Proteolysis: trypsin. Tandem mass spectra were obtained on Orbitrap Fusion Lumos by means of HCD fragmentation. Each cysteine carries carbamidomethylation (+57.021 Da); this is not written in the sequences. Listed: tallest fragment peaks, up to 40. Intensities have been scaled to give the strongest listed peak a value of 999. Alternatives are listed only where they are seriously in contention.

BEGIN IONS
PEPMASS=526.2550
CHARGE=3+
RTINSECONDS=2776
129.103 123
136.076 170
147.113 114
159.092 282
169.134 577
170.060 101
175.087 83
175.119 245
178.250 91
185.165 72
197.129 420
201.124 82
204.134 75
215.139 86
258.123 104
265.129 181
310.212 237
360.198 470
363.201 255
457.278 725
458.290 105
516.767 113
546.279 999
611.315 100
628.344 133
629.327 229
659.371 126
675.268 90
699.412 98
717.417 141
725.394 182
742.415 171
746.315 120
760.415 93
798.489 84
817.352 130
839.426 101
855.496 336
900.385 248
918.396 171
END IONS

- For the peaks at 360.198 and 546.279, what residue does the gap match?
  Between the peaks lies a gap of 186.081, matching tryptophan (W), for which the residue mass is 186.079.

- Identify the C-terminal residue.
  R, that is, arginine.

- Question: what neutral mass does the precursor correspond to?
  Mass (neutral) 1575.743 Da, computed as (m/z − 1.00728) × 3.

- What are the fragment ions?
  {"136.076": "Imm-Y", "159.092": "Imm-W", "175.119": "y1", "197.129": "int(TI-18)", "215.139": "int(TI)", "265.129": "y4-17(2+)", "360.198": "y3", "546.279": "y4", "659.371": "y5", "675.268": "b6", "746.315": "b7", "760.415": "y6", "817.352": "b8", "900.385": "b9-18", "918.396": "b9"}

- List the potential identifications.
  GTYSHEAATIWGQR
Certainty: very high, 99%
Probably co-isolated: VRPEEVEVGQAIVIKPGER, 4+, precursor 527.05. Ions: b5 611.315, y6 699.412, y7 798.489, b7 839.426